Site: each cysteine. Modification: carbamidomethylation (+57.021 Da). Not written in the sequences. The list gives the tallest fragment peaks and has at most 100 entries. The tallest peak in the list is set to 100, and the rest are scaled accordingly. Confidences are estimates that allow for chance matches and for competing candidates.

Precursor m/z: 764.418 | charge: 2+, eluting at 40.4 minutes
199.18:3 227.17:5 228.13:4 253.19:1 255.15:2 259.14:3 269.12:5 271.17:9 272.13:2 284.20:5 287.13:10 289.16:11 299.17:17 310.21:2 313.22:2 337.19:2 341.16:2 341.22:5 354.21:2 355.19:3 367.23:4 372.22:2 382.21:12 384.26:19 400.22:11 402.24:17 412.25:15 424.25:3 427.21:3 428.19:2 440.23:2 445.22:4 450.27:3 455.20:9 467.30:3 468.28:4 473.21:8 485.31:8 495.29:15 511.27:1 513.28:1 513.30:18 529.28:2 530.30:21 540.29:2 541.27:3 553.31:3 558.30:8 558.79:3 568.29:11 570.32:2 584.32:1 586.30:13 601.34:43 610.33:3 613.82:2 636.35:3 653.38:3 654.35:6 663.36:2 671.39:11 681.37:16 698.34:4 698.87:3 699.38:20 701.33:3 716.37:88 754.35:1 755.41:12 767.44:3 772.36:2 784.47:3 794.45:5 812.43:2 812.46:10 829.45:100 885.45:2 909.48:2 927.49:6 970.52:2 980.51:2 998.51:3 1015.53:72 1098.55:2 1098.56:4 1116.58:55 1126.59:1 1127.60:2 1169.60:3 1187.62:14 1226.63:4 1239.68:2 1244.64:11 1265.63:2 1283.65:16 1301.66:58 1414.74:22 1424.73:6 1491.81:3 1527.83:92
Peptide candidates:
#1 LLGGATWLDAQINR - very high
Monoisotopic mass: 1526.8205 Da
Matched intensity: 82%
Bond coverage: 12 of 13
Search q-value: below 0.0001
Source protein: TonB-dependent receptor (CCNA_03023, A0A0H3CAJ6)
Organism: Caulobacter vibrioides
Residues whose order the peaks leave open: N13-R14
Annotation: a2 (199.18), b2 (227.17), internal IN (228.13), y2-NH3 (272.13), b3 (284.20), internal GGAT (287.13), y2 (289.16), internal LGGA (299.17), a4 (313.22), b4 (341.22), a5 (384.26), y3 (402.24), b5 (412.25), a6 (485.31), b6-H2O (495.29), y4-NH3 (513.28), b6 (513.30), y4 (530.30), y9²⁺ (558.79), y5-NH3 (584.32), y5 (601.34), y11-H2O²⁺ (613.82), a7 (671.39), b7-H2O (681.37), y13-H2O²⁺ (698.87), b7 (699.38), y6 (716.37), precursor-H2O²⁺ (755.41), a8 (784.47), b8-H2O (794.45), y7-NH3 (812.43), b8 (812.46), y7 (829.45), b9-H2O (909.48), b9 (927.49), b10-H2O (980.51), y8 (1015.53), y9-H2O (1098.56), y9 (1116.58), b11 (1126.59), b11 M+1 (1127.60), y10-H2O (1169.60), y10 (1187.62), y11-H2O (1226.63), b12 (1239.68), y11 (1244.64), y12-H2O (1283.65), y12 (1301.66), y13 (1414.74), precursor (1527.83)

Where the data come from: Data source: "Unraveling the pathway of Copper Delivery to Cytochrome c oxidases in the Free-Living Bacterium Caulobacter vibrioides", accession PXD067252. Material from Caulobacter vibrioides NA1000 was analysed. Conditions of this sample: strain: NA1000; material: whole cells. Enzymatic digestion was performed using trypsin. Spectra from timsTOF Pro.